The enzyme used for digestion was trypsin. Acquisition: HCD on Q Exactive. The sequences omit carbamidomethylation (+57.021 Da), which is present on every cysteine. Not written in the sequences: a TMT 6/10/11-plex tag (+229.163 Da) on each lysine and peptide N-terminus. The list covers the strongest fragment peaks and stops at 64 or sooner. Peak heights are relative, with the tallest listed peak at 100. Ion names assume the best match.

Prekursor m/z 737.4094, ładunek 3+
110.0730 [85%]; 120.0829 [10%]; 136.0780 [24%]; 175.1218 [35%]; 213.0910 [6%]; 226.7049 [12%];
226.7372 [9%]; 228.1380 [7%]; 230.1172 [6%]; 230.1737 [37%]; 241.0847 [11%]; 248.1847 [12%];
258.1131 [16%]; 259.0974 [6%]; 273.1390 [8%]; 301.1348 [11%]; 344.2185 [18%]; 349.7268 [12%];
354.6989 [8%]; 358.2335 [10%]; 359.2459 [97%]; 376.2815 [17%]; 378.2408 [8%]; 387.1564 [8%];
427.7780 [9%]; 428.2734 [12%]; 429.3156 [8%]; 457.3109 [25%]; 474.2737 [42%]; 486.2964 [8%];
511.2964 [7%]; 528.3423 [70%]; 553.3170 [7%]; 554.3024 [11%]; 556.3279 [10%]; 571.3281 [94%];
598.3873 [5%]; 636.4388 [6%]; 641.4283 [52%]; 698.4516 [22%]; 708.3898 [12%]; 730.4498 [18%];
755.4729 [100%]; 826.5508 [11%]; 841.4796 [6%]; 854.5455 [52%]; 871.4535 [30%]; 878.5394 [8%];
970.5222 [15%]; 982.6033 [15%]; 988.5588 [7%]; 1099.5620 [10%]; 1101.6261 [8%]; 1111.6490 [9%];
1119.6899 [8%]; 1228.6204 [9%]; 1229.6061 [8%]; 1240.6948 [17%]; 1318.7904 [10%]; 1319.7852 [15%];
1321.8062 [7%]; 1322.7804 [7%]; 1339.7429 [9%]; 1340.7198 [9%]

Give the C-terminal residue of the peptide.
Arginine (R).

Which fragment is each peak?
m/z 110.07: H immonium
m/z 136.08: Y immonium
m/z 175.12: y(1)
m/z 213.09: int PN(deam)
m/z 228.14: int VQ
m/z 230.12: int QE-CO
m/z 230.17: tag ion
m/z 241.08: int EE-H2O
m/z 258.11: int QE
m/z 259.10: int EE
m/z 273.14: int YH-CO
m/z 301.13: int YH
m/z 344.22: b(1)
m/z 354.70: y(6)^2
m/z 359.25: y(3)
m/z 387.16: int QEE
m/z 474.27: y(4)
m/z 528.34: b(3)
m/z 554.30: y(5)-NH3
m/z 571.33: y(5)
m/z 641.43: b(4)
m/z 698.45: b(5)
m/z 708.39: y(6)
m/z 755.47: b(6)
m/z 826.55: a(7)
m/z 854.55: b(7)
m/z 871.45: y(7)
m/z 970.52: y(8)
m/z 982.60: b(8)
m/z 1099.56: y(9)
m/z 1111.65: b(9)
m/z 1228.62: y(10)
m/z 1229.61: y(10) 13C
m/z 1240.69: b(10)

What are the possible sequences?
NIAIGGVQEEVYHPN(deam)ALR, 99%

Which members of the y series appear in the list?
y1, y3, y4, y5, y6, y7, y8, y9 and y10.